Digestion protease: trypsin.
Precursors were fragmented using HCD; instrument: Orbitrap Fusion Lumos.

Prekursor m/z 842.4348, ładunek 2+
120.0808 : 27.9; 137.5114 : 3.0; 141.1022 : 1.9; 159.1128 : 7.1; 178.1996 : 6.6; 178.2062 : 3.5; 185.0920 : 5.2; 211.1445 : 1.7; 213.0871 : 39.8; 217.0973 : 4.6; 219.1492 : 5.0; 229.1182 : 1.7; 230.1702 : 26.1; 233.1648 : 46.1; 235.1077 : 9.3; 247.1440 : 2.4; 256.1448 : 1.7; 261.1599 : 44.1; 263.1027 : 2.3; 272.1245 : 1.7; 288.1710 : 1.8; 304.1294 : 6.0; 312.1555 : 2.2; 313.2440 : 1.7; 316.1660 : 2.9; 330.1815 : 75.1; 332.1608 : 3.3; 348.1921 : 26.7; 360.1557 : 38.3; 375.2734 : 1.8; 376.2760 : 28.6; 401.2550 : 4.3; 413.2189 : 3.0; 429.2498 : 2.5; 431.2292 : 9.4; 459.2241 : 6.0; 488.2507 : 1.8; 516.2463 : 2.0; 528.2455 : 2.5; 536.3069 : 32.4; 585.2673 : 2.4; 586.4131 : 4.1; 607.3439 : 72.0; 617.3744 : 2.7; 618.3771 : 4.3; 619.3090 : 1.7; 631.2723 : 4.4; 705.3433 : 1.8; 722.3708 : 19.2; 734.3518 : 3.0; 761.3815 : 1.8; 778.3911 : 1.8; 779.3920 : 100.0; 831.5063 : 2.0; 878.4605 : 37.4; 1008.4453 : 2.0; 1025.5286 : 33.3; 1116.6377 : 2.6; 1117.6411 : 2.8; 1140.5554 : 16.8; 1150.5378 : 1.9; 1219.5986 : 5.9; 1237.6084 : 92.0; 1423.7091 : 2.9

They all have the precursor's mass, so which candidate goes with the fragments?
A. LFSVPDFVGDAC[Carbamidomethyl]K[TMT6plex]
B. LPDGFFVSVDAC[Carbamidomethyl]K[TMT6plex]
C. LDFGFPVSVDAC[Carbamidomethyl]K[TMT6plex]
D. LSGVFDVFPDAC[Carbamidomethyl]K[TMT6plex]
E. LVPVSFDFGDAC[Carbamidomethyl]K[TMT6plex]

Candidate A. Count of matched b and y ions: 13 for A, 5 for B, 5 for C, 5 for D and 5 for E.

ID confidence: 0.99
Explained peaks: 376.2760: y1, 536.3069: y2, 607.3439: y3, 722.3708: y4, 779.3920: y5, 878.4605: y6, 1025.5286: y7, 1140.5554: y8, 1237.6084: y9, 619.3090: y9^2, 1423.7091: y11, 261.1599: b2, 348.1921: b3, 705.3433: y4-17, 761.3815: y5-18, 1219.5986: y9-18, 330.1815: b3-18, 429.2498: b4-18, 233.1648: a2, 185.0920: internal PD-28, 213.0871: internal PD, 217.0973: internal FS-18, 219.1492: internal FV-28, 235.1077: internal FS, 247.1440: internal FV, 263.1027: internal DF, 272.1245: internal VGD, 312.1555: internal VPD, 360.1557: internal PDF, 431.2292: internal FSVP, 459.2241: internal VPDF, 516.2463: internal PDFVG, 631.2723: internal PDFVGD, 120.0808: imm(F), 230.1702: cleaved tag